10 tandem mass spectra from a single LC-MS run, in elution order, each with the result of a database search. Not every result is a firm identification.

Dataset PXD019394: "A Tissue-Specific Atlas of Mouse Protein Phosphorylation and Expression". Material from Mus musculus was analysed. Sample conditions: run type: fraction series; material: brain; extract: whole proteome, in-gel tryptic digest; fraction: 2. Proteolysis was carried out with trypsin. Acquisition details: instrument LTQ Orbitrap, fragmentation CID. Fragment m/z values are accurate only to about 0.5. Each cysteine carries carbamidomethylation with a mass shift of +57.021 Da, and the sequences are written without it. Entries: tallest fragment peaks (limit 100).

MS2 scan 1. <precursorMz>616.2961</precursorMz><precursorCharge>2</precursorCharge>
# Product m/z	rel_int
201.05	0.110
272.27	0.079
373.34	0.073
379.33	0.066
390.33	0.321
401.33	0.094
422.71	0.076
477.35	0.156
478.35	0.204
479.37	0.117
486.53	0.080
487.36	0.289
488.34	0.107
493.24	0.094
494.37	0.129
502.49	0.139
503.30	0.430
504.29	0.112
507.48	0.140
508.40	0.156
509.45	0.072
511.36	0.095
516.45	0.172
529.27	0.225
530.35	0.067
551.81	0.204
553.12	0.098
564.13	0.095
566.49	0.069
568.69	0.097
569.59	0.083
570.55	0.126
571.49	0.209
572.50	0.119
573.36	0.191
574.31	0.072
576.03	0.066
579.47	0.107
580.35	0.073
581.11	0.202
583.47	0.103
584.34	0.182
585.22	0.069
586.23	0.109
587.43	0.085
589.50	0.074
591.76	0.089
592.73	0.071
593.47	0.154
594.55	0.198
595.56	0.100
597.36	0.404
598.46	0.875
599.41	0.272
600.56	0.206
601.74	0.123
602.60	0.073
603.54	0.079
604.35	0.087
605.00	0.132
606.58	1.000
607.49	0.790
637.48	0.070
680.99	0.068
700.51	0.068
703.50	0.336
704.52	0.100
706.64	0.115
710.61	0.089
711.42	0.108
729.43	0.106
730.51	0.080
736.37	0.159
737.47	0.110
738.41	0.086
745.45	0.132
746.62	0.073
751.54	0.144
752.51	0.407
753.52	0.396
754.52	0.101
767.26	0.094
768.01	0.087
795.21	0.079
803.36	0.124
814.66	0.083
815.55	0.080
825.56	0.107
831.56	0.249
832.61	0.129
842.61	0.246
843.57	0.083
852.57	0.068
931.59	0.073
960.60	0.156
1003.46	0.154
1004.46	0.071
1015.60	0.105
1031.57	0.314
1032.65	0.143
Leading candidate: AEAEQSILYAH (good)
Precursor mass error: -8.5 ppm; Intensity explained: 24%; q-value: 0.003; Residues the ladder does not order: S6-I7, Y9-H11
Identified fragments:
y3: 390.33
y4: 503.30
y6: 703.50
y7: 831.56
y8: 960.60
y9: 1031.57
y9(2+): 516.45
y10(2+): 581.11
b2: 201.05
b3: 272.27
b4: 401.33
b5: 529.27
b7: 729.43
b8: 842.61
b5-18: 511.36
b7-18: 711.42
y4+i: 504.29
b5+i: 530.35
y6+i: 704.52
y7+i: 832.61
b8+i: 843.57
y9+i: 1032.65

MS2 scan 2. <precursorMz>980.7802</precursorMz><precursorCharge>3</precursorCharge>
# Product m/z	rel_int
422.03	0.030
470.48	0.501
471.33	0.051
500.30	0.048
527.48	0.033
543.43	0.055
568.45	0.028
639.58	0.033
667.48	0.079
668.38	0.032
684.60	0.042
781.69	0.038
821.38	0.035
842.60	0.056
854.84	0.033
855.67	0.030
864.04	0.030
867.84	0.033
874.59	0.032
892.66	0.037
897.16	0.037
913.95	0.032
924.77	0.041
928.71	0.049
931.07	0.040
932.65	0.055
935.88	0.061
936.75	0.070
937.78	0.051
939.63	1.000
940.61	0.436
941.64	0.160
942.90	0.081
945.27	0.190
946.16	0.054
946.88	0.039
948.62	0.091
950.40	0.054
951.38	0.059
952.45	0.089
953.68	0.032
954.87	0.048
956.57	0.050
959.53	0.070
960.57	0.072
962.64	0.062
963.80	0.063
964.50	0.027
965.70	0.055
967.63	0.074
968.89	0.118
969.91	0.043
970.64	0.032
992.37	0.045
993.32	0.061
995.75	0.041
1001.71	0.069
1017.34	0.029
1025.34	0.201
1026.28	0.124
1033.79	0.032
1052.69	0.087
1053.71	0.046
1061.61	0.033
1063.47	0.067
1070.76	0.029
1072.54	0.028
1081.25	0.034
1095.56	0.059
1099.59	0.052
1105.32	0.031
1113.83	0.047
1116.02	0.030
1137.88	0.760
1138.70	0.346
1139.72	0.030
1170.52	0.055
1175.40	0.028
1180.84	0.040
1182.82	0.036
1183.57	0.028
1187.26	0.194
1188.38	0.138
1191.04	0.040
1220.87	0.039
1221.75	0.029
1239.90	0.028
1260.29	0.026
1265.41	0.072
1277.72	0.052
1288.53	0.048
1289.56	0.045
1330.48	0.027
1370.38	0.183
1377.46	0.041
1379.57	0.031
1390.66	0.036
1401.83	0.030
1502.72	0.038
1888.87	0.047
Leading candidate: ASDILTNTSGSM(ox)DEGDDYLPPTTPAVEK (good)
Precursor mass error: -1.4 ppm; Intensity explained: 32%; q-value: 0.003; Residues the ladder does not order: A1-I4, T6-G10, S11-E14, G15-Y18, P21-T23, P24-K28
Identified fragments:
y5: 543.43
y8: 842.60
y9: 939.63
y9(2+): 470.48
y10: 1052.69
y14: 1502.72
y24(2+): 1277.72
b5: 500.30
b10: 960.57
b18: 1888.87
b18(2+): 945.27
y9+i: 940.61
y10+i: 1053.71

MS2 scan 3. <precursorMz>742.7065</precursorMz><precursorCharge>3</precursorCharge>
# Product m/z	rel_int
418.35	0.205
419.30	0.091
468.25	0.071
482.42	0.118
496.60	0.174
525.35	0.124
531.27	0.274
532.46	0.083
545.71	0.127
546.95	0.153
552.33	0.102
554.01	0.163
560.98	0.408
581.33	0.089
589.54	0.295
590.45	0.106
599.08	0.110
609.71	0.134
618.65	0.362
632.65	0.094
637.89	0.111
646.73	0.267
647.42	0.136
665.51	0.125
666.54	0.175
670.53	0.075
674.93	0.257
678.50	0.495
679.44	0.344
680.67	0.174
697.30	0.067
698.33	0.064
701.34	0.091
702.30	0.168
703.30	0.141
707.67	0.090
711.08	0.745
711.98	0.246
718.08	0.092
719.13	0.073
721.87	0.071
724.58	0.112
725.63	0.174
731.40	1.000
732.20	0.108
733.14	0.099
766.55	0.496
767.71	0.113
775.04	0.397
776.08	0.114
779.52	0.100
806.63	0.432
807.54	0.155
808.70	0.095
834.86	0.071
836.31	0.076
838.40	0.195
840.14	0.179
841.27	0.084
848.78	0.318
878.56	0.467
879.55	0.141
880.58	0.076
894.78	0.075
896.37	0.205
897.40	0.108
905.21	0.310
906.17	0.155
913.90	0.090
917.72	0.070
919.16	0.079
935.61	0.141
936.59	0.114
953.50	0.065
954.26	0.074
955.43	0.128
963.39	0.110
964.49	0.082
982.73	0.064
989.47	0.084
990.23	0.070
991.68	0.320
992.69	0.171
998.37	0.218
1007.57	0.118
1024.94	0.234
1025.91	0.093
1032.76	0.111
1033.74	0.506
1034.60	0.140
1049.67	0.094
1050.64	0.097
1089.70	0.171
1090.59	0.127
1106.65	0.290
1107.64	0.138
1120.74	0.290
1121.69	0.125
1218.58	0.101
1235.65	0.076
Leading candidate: SSEDRMERN(deam)AVAAFLLM(ox)LR (speculative)
Identified fragments:
y9: 1049.67
y10: 1120.74
y10(2+): 560.98
y11: 1235.65
y11(2+): 618.65
b8: 991.68
b8(2+): 496.60
b9: 1106.65
b9(2+): 554.01
b10(2+): 589.54
b15(2+): 840.14
b7(2+) or y3-17: 418.35
b8+i: 992.69
b9+i: 1107.64
y10+i: 1121.69

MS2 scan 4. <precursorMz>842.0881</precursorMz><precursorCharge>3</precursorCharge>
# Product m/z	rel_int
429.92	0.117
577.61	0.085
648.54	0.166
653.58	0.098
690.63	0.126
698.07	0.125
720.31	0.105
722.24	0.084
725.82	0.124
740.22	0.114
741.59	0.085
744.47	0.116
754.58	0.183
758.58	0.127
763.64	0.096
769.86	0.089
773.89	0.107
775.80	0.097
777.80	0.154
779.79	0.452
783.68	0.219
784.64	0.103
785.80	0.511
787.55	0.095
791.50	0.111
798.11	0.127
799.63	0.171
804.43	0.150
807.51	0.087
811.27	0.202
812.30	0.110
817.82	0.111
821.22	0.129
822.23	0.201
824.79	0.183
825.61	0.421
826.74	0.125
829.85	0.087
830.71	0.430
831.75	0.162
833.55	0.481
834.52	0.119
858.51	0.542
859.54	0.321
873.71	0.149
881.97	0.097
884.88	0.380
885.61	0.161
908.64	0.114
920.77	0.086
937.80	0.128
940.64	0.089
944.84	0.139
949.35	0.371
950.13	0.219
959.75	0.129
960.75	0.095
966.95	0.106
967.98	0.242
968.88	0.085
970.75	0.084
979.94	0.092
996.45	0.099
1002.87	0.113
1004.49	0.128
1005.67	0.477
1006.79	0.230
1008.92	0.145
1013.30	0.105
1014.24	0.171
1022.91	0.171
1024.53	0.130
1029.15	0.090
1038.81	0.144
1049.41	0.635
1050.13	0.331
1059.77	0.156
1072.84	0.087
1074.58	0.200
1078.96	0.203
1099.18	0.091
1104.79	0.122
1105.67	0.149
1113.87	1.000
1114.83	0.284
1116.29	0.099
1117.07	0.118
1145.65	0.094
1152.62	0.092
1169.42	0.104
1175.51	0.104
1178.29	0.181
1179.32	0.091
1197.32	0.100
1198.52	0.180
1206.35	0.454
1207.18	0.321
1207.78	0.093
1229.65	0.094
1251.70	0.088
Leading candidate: no confident match

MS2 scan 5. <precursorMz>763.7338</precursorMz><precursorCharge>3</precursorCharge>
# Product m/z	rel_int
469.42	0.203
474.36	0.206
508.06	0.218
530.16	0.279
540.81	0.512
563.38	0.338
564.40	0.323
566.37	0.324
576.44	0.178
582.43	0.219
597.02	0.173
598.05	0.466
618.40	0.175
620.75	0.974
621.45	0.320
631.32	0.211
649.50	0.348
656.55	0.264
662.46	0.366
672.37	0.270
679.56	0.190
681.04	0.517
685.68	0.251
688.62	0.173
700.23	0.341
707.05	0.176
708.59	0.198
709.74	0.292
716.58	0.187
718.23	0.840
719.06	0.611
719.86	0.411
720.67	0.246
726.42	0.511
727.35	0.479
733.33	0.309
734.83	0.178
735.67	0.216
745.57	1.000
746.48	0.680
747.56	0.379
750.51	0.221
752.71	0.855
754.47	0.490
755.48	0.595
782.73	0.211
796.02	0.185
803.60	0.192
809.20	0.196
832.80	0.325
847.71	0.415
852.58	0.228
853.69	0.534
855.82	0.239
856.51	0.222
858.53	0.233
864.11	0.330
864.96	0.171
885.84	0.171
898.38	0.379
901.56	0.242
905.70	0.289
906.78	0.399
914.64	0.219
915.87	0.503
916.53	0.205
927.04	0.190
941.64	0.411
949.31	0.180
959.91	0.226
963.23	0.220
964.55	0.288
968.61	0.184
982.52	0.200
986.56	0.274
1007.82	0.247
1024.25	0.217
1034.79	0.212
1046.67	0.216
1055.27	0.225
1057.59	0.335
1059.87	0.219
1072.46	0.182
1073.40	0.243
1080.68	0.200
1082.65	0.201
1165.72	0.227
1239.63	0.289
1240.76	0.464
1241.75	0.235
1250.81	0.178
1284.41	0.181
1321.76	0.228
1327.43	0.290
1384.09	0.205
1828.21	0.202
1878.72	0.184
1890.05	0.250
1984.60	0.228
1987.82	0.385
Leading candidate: IPALLN(deam)TQPMLQLEYTATDR (tentative) or IPALLNTQ(deam)PMLQLEYTATDR (speculative)
The fragments leave the site open.
Identified fragments for the first candidate:
y5: 563.38
y6: 726.42
y8: 968.61
b8: 852.58
b10: 1080.68
b10(2+): 540.81
b12: 1321.76
b13(2+): 718.23
b14(2+): 782.73
b15(2+): 864.11
b16(2+): 914.64
b16-18(2+): 905.70

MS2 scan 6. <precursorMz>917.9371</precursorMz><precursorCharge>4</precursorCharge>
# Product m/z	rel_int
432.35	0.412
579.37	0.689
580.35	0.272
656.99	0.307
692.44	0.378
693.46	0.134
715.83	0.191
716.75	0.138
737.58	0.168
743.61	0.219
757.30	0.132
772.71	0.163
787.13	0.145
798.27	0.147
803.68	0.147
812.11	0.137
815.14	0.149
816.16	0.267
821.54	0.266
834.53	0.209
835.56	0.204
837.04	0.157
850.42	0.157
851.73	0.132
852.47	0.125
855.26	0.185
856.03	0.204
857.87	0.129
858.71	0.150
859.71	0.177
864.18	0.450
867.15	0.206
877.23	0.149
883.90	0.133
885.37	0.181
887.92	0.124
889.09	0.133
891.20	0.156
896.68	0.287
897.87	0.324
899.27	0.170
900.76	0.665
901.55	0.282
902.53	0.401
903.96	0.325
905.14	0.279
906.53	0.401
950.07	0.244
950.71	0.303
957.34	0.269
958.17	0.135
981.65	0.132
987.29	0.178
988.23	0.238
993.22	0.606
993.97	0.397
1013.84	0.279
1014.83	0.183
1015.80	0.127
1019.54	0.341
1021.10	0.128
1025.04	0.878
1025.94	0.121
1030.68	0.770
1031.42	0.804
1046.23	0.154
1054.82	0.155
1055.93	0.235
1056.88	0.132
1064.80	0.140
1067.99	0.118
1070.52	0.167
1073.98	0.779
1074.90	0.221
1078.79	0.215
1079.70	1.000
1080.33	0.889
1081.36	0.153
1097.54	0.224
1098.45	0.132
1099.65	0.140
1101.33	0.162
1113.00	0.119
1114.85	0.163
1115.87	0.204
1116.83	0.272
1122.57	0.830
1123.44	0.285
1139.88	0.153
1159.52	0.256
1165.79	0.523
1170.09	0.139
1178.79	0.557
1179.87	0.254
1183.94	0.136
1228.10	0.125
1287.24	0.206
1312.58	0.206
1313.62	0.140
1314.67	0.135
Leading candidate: TPHNSSIN(deam)HIETVLQQLDEAQSQM(ox)EELFQER (speculative) or TPHN(deam)SSINHIETVLQQLDEAQSQM(ox)EELFQER (speculative) or TPHNSSINHIETVLQQLDEAQSQM(ox)EELFQER as its M+1 isotope (speculative) or TPHNSSINHIETVLQ(deam)QLDEAQSQM(ox)EELFQER (speculative)
Identified fragments for the first candidate:
y3: 432.35
y4: 579.37
y5: 692.44
y6: 821.54
y7: 950.71
y8: 1097.54
y10: 1312.58
y10(2+): 656.99
b7: 737.58
b8: 852.47
b15(2+): 837.04
b19(2+): 1079.70
b26(3+): 993.22
b30(3+): 1165.79
y4+i: 580.35
y5+i: 693.46
y8+i: 1098.45
y10+i: 1313.62

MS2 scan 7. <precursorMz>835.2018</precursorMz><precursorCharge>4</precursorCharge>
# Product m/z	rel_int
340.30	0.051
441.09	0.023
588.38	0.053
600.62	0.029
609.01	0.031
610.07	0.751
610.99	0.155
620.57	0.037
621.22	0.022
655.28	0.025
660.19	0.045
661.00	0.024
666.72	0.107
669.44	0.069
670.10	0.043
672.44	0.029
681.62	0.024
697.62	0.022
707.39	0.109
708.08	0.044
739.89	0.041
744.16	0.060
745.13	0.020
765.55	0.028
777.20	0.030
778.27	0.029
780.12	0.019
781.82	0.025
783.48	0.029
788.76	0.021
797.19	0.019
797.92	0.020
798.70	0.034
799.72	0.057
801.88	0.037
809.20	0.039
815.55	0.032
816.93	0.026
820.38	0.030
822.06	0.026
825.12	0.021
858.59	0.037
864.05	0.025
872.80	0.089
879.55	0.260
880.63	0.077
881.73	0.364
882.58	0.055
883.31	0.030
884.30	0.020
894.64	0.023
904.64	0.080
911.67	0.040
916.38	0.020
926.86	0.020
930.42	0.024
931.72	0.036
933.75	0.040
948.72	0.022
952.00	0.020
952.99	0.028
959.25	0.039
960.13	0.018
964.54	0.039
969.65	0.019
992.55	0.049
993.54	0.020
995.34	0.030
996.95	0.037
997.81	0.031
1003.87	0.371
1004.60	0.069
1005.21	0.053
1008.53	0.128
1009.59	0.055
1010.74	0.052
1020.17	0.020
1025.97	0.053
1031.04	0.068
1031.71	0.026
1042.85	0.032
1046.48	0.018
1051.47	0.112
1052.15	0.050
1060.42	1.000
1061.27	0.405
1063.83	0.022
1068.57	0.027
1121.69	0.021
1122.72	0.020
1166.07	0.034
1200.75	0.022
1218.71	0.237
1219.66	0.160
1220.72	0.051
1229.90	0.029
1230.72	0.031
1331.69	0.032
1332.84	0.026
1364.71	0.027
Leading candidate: VTSVVQQLPAVHQVFQPFLPIEPTAYWNK as its M+1 isotope (tentative) or VTSVVQQLPAVHQVFQ(deam)PFLPIEPTAYWNK (speculative) or VTSVVQQLPAVHQ(deam)VFQPFLPIEPTAYWNK (speculative) or VTSVVQQLPAVHQVFQPFLPIEPTAYWN(deam)K (speculative)
Either deamidation, or the instrument picked a heavier isotope.
Identified fragments for the first candidate:
y7: 879.55
y8: 1008.53
y9: 1121.69
y10: 1218.71
y11: 1331.69
y11(2+): 666.72
b16(2+): 881.73
b18(2+): 1003.87
b19(2+): 1060.42
b16-18(2+): 872.80
b19-18(2+): 1051.47
y10(2+) or y4: 610.07
y7+i: 880.63
y8+i: 1009.59
y10+i: 1219.66
y11+i: 1332.84

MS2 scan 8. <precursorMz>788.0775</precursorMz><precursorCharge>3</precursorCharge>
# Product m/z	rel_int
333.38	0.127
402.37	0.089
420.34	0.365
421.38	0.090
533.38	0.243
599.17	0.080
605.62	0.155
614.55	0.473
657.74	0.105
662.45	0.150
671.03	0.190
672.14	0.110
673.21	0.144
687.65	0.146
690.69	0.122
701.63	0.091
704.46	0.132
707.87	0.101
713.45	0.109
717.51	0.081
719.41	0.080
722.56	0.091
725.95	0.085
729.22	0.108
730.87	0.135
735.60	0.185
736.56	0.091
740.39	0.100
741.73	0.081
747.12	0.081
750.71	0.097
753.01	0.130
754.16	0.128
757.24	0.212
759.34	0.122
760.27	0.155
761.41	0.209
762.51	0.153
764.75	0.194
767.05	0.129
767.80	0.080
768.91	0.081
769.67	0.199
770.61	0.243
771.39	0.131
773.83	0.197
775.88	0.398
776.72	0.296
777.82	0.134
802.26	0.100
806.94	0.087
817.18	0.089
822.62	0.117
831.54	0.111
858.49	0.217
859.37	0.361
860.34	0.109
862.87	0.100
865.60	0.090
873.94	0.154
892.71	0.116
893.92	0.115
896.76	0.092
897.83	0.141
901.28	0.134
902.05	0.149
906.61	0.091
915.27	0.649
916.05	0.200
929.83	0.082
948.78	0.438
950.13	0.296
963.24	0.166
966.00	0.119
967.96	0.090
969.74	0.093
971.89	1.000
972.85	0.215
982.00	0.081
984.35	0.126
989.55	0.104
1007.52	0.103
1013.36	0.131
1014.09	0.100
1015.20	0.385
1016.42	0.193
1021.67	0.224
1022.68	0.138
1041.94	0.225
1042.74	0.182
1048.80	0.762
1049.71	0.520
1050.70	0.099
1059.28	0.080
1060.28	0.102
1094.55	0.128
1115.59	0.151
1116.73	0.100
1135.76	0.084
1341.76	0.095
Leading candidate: QPFLGTLQDNLIEMDILSASR as its M+1 isotope (fair) or QPFLGTLQDN(deam)LIEMDILSASR (speculative)
Either deamidation, or the instrument picked a heavier isotope.
Identified fragments for the first candidate:
y3: 333.38
y4: 420.34
y5: 533.38
y7: 761.41
y8: 892.71
y9: 1021.67
y15(2+): 859.37
b11(2+): 614.55
b12(2+): 671.03
b13(2+): 735.60
b15(2+): 858.49
b16(2+): 915.27
b17(2+): 971.89
b18(2+): 1015.20
y4+i: 421.38
y9+i: 1022.68

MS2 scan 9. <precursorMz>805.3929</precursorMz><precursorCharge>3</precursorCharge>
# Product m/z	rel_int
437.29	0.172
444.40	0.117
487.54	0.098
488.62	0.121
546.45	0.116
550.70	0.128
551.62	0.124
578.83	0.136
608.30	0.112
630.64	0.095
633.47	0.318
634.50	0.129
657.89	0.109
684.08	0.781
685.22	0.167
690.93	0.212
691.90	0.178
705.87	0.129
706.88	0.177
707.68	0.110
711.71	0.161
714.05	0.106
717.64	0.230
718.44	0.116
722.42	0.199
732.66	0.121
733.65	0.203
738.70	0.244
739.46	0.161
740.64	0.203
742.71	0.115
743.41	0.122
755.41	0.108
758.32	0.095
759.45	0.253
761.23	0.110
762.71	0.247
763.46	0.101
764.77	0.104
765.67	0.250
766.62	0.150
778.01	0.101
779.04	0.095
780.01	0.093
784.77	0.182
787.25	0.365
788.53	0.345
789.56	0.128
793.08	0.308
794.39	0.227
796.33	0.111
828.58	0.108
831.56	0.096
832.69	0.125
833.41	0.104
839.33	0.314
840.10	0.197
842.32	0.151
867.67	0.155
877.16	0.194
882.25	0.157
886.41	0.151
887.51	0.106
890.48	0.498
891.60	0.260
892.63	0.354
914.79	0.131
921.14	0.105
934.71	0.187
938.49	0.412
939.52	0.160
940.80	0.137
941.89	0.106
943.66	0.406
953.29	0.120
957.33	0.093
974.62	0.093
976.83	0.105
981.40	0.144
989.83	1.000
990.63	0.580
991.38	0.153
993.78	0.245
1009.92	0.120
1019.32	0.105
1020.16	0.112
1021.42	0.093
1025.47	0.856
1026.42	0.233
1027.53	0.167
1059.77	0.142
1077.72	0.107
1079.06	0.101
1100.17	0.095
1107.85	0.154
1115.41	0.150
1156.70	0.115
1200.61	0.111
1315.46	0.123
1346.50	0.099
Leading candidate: no peptide assigned

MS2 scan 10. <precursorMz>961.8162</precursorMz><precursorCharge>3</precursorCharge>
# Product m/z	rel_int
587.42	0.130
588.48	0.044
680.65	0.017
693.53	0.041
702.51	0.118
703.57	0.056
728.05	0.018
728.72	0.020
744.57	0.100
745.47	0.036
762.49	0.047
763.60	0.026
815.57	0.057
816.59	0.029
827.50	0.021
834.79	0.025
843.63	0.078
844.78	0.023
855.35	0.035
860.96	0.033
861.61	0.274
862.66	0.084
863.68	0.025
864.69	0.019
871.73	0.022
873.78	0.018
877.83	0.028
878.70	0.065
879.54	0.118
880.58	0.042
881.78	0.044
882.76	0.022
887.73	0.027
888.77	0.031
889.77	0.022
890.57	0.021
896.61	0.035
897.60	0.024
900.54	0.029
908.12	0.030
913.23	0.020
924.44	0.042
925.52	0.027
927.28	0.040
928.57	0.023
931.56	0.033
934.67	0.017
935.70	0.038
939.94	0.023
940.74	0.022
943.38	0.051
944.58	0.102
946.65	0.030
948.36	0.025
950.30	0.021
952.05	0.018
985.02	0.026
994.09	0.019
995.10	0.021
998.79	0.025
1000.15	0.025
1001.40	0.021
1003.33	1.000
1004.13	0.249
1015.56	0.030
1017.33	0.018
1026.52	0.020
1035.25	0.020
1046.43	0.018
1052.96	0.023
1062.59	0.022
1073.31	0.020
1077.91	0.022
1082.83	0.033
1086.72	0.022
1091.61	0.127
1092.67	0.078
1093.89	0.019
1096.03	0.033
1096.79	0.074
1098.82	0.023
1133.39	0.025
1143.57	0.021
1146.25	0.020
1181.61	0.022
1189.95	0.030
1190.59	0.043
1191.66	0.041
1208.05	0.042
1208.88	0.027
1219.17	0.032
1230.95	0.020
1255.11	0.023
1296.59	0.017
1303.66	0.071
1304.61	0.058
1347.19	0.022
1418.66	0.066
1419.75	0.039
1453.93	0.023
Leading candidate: MVYSLVSVPEGN(deam)DISSIFELDPTTLR (tentative)
Identified fragments:
y5: 587.42
y6: 702.51
y7: 815.57
y8: 944.58
y9: 1091.61
y18(2+): 1003.33
b6: 693.53
b8: 879.54
b7-18: 762.49
b14-18(2+): 744.57
y15(2+) or b8-18: 861.61
y5+i: 588.48
y6+i: 703.57
b7-18+i: 763.60
y7+i: 816.59
b8+i: 880.58
y9+i: 1092.67